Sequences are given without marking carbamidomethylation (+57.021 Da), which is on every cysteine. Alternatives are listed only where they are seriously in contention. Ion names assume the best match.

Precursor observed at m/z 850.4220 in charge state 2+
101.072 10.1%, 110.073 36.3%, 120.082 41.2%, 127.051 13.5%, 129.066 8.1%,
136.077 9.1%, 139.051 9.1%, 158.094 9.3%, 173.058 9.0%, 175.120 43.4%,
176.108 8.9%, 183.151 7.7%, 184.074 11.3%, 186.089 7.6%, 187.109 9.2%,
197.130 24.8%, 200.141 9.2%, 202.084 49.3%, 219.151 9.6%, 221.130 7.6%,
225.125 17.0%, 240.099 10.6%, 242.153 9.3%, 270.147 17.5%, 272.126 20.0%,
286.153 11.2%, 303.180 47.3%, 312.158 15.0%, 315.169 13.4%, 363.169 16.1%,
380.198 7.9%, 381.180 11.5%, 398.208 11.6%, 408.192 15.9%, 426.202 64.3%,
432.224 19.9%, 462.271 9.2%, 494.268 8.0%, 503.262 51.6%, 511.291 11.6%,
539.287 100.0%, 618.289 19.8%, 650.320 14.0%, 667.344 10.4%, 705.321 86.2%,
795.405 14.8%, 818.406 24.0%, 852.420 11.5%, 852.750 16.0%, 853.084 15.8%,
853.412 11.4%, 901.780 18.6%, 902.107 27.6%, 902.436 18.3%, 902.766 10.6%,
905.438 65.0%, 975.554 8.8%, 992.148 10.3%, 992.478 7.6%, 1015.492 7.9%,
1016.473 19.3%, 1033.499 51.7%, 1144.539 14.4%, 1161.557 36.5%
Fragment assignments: 175.120 (y1), 303.180 (y2), 432.224 (y3), 503.262 (y4), 618.289 (y5), 705.321 (y6), 818.406 (y7), 905.438 (y8), 1033.499 (y9), 1161.557 (y10), 225.125 (b2), 312.158 (b3), 426.202 (b4), 539.287 (b5), 667.344 (b6), 795.405 (b7), 158.094 (y1-NH3), 286.153 (y2-NH3), 1015.492 (y9-H2O), 1016.473 (y9-NH3), 1144.539 (y10-NH3), 408.192 (b4-H2O), 650.320 (b6-NH3), 197.130 (a2), 398.208 (a4), 511.291 (a5), 184.074 (internal-SN-H2O), 202.084 (internal-SN), 242.153 (internal-LQ), 315.169 (internal-ISN), 101.072 (immonium Q)
Candidates, best first:
  (pyro)-QISNLQQSISDAEQR - 0.99
PTMs: cyclisation to pyroglutamate on the N-terminus; Theoretical neutral mass: 1698.8173 Da; Intensity explained: 67%; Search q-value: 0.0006; Observed mass: 1698.829 Da; Order not fixed by the main ion series: Q1-I2

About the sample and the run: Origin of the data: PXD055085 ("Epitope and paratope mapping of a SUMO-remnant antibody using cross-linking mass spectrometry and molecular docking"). The sample was sourced from Oryctolagus sp. 'Rabbit_OD'. Sample conditions: material: purified SUMO-remnant antibody; treatment: cross-linked with NQTGG peptide (DSS). Proteolysis: trypsin.